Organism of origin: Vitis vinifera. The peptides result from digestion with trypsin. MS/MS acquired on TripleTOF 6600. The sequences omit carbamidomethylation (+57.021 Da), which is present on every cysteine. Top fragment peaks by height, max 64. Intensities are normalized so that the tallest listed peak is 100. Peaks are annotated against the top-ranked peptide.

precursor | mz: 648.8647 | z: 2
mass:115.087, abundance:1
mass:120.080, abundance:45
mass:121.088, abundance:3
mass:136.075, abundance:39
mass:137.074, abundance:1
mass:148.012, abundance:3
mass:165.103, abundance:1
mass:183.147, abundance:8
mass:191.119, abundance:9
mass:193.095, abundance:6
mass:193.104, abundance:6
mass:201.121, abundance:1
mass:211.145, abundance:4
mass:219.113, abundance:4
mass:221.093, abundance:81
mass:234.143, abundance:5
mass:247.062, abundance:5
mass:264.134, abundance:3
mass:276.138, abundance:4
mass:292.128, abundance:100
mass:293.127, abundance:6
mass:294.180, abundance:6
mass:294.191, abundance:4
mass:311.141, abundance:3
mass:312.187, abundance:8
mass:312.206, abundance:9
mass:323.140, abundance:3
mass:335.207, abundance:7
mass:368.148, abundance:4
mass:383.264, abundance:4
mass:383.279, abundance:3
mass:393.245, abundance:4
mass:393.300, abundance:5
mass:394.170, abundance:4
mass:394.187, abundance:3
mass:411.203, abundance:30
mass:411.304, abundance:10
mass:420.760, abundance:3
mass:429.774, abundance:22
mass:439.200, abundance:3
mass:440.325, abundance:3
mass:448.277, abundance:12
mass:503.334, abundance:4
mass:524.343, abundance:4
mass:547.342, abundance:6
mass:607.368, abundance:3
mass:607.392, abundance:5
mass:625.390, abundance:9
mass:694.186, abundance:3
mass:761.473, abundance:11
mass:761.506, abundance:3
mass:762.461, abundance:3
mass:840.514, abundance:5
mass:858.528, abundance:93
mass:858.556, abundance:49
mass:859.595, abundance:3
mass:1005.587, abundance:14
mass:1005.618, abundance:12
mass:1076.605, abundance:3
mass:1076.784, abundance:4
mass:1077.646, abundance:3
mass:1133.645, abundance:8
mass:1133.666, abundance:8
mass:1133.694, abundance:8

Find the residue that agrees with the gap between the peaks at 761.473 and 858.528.
The spacing of 97.055 matches proline (P), whose residue mass is 97.053.

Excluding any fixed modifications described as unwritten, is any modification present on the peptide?
No reportable modification.

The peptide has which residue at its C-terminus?
It is lysine (K).

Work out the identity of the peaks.
120.08: immonium F
136.08: immonium Y
183.15: PL-CO internal
191.12: AF-CO internal
193.10: a2
201.12: TV internal
211.15: PL internal
219.11: AF internal
221.09: b2
234.14: y2
264.13: a3
276.14: GAF internal
292.13: b3
293.13: b3 iso1
294.18: PLT-H2O internal
312.19: PLT internal
411.20: a4
420.76: y8-H2O(2+)
429.77: y8(2+)
439.20: b4
448.28: y4
524.34: PLTVI internal
547.34: y5
625.39: PLTVIT internal
761.47: y7
840.51: y8-H2O
858.53: y8
1005.59: y9
1076.61: y10
1133.67: y11

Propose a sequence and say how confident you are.
YGAFPLTVITSK
Confidence: very high